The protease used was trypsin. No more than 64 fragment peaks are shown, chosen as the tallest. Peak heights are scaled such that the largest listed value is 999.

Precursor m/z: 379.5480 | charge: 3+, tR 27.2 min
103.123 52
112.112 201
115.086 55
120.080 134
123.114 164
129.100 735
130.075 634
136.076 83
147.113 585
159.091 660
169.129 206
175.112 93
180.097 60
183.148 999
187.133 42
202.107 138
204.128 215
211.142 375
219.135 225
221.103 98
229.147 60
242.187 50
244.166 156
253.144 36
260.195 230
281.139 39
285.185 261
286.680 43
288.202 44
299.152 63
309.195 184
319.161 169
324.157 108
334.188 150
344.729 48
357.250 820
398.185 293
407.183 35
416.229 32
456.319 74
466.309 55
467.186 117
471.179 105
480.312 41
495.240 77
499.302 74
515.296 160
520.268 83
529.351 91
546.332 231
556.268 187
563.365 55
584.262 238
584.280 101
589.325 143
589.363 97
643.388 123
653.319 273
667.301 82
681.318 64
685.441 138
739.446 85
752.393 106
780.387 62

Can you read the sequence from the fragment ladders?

The precursor at m/z 379.5480, charge 3+, has a neutral mass of 1135.622 Da.

The y ladder begins at 19.018 (water plus a proton) and is read from the C-terminus:
y1 147.113: +128.095 = K
y2 260.195: +113.082 = L/I
y3 357.250: +97.055 = P
y4 456.319: +99.069 = V
y6 739.446: +283.127 = tentatively P + W, order unknown
Interval from the last y ion to the full peptide (MH+): 397.18 = a gap of unknown composition

The b-ion series, read from the N-terminus, with a start of 1.007 (one proton):
b? 398.185: +397.178 = a gap of unknown composition
b? 584.262: +186.077 = W
b? 681.318: +97.056 = P
b? 780.387: +99.069 = V
From: last b ion; to: whole peptide (MH+ - H2O); difference: 338.23 = a gap of unknown composition

Together the steps give (397.178 Da)WPVPLK, with each open stretch written as its mass. I and L are not distinguished.

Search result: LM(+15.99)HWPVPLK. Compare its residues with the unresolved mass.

Gap 397.178 -> LM(+15.99)H (397.178)
Total: 1135.621 Da calculated, 1135.622 Da from the precursor.

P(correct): 98%
Assigned peaks: 147.113: y1+, 159.091: imm W, 242.187: y2-H2O+, 260.195: y2+, 334.188: b3-CH4SO+, 357.250: y3+, 398.185: b3+, 456.319: y4+, 471.179: M(+15.99)HW internal, 520.268: b4-CH4SO+, 556.268: a4+, 584.262: b4+, 653.319: a5+, 681.318: b5+, 739.446: y6+, 752.393: a6+, 780.387: b6+